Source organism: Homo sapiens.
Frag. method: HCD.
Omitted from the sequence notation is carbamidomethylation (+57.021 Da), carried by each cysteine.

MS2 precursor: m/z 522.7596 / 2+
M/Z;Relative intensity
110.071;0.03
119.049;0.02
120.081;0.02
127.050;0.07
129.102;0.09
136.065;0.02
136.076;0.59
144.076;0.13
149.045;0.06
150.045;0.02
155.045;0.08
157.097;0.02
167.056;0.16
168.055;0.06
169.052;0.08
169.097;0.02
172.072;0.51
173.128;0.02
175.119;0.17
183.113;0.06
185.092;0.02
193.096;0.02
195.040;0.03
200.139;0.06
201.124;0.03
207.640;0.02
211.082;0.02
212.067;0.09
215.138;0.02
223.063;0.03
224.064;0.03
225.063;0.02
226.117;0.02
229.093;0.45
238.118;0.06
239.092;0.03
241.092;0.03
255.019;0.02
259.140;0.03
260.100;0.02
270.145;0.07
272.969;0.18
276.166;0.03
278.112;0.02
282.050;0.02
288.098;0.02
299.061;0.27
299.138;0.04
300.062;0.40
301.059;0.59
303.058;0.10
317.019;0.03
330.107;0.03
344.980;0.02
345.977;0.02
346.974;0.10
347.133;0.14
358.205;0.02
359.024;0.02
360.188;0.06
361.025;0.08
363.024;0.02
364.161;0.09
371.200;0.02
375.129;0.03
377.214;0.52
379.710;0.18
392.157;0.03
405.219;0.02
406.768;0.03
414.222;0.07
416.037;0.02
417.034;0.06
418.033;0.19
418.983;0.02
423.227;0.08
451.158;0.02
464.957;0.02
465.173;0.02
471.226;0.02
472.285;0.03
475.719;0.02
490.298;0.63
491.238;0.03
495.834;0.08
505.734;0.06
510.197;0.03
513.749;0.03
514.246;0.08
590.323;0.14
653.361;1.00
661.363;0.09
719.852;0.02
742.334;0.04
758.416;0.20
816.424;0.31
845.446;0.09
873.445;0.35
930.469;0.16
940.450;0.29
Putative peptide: NGGYYITTR
Probability correct: 0.99
Competing matches: nothing close
Modifications: none | Molecular formula: C46H69N13O15 | Calculated mass: 1043.5036 Da | Mass error: +1.0 ppm | Share of listed intensity explained: 51% | Bond coverage: 8 of 8 | Observed mass: 1043.505 Da | Residues the ladder does not order: none
Peaks accounted for:
- 175.12: y_1
- 276.17: y_2
- 377.21: y_3
- 490.30: y_4
- 653.36: y_5
- 816.42: y_6
- 873.45: y_7
- 930.47: y_8
- 172.07: b_2
- 229.09: b_3
- 392.16: b_4
- 259.14: y_2-NH3
- 360.19: y_3-NH3
- 472.29: y_4-H2O
- 155.05: b_2-NH3
- 211.08: b_3-H2O
- 212.07: b_3-NH3
- 375.13: b_4-NH3
- 144.08: a_2
- 364.16: a_4
- 513.75: prec-H2O^2
- 514.25: prec-NH3^2
- 215.14: IT internal
- 278.11: GGY internal
- 136.08: immonium Y